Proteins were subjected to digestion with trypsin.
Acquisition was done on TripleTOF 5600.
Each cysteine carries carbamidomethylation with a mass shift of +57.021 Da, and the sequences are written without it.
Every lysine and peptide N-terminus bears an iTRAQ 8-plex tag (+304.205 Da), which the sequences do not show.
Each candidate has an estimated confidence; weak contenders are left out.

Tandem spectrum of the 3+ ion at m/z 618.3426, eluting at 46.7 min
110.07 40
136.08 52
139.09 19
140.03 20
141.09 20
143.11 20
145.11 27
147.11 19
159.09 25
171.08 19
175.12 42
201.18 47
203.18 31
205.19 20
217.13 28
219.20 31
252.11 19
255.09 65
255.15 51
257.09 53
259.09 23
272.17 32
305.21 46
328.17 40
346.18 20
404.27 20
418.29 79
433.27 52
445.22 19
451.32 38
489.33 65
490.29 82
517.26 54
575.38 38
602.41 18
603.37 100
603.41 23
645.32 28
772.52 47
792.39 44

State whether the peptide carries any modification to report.
None to report.

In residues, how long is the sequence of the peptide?
Peptide length = 14 residues.

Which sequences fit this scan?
{"QGLPFTIFQGGMPR": "fairly confident"}

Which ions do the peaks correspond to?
{"175.12": "y1 +R", "272.17": "y2 +P", "517.26": "y5 +GGM", "645.32": "y6 +Q", "792.39": "y7 +F", "433.27": "b1 +Q", "490.29": "b2 +G", "603.37": "b3 +L", "255.15": "y2-NH3", "575.38": "a3", "346.18": "int(PFT)", "305.21": "intact tag"}